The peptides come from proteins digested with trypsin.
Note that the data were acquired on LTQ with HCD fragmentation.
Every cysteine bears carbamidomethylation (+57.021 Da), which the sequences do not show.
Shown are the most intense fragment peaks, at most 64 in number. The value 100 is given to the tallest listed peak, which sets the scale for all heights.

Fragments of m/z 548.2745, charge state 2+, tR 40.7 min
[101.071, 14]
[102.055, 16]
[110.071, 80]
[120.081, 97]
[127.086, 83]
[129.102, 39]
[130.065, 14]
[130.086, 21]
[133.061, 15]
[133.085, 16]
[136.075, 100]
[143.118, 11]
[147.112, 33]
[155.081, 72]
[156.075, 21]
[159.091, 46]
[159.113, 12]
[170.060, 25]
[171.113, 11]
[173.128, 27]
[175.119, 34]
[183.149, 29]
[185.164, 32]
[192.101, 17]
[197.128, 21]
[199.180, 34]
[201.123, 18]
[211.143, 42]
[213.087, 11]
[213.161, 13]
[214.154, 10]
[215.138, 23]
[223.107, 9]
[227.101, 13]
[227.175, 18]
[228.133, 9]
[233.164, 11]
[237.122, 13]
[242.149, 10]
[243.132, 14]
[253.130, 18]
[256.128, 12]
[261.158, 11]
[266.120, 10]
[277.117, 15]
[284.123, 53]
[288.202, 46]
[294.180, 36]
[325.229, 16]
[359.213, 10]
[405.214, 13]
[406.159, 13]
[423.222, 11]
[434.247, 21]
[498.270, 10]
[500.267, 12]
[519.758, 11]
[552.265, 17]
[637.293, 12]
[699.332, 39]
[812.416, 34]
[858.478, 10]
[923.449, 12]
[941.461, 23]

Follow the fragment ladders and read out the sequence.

The precursor is at m/z 548.2745, its charge is 2+, and its neutral mass is 1094.534 Da.

Take water plus a proton (19.018) as the start and read the y series from the C-terminus:
y1 147.112: +128.094 = K
y2 294.180: +147.068 = F
y3 423.222: +129.042 = E
y4 552.265: +129.043 = E
y5 699.332: +147.067 = F
y6 812.416: +113.084 = L/I
y7 941.461: +129.045 = E
What remains between the final y ion and the whole peptide (MH+)? 154.08 = a gap that fits G + P (order open)

b-ion series, N-terminus onward, starting at 1.007 (a proton):
b2 155.081: +154.074 = a gap that fits G + P (order open)
b3 284.123: +129.042 = E

These steps get as far as [154.074]ELFEEFK, leaving the gaps open. Read L as L or I.

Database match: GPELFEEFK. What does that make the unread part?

154.074: GP, 154.074 by calculation
The peptide's calculated mass is 1094.528 Da.

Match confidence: 0.99
Marked peaks:
m/z 102.055: Imm-E
m/z 120.081: Imm-F
m/z 127.086: a2+
m/z 129.102: y1-H2O+
m/z 130.086: y1-NH3+
m/z 147.112: y1+
m/z 155.081: b2+
m/z 256.128: a3+
m/z 284.123: b3+
m/z 294.180: y2+
m/z 405.214: y3-H2O+
m/z 406.159: int FEE
m/z 423.222: y3+
m/z 519.758: y8++
m/z 552.265: y4+
m/z 699.332: y5+
m/z 812.416: y6+
m/z 923.449: y7-H2O+
m/z 941.461: y7+